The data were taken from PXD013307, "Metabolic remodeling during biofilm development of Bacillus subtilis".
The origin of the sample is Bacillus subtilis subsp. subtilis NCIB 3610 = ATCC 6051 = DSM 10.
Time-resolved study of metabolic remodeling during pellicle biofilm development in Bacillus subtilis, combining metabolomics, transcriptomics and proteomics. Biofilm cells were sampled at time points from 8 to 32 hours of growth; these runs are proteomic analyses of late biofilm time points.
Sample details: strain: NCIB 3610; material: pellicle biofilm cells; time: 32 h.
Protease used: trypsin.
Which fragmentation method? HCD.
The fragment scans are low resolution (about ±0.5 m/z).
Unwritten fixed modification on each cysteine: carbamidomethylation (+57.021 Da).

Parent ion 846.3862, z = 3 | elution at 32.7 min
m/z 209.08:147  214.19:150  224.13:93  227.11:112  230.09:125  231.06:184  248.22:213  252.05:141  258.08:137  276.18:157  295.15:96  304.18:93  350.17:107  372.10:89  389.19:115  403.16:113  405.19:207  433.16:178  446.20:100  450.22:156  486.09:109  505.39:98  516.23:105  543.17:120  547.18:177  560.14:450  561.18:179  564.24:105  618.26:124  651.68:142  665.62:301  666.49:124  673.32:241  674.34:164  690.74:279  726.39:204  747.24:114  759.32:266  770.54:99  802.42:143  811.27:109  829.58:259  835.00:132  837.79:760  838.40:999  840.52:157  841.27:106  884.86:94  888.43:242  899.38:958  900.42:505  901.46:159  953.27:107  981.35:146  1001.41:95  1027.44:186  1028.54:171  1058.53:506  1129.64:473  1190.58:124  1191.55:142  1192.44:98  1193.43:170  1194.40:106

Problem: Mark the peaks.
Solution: y5 (560.14) | y6 (673.32) | y7 (802.42) | y8 (899.38) | y9 (1027.44) | y10 (1190.58) | y13++ (770.54) | y15++ (884.86) | y16++ (953.27) | b2 (276.18) | b3 (389.19) | y4-NH3 (446.20) | y5-NH3 (543.17) | b2-H2O (258.08) | b3-NH3 (372.10) | b4-H2O (486.09) | y8++ or b11+++ (450.22) | b11-H2O++ or b11-NH3++ (665.62) | precursor-H2O+++ (840.52) | y5 isotope (561.18) | y8 isotope (900.42)

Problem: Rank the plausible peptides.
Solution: QFLDEHNNPDHYQPELPSSNR - 99%

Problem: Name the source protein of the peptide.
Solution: Toxin YqcG (yqcG, P45942), residues 497 to 517.

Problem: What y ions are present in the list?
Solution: y5, y6, y7, y8, y9, y10, y13, y15 and y16.

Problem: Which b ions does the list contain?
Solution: b2 and b3.

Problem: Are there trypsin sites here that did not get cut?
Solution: There are none.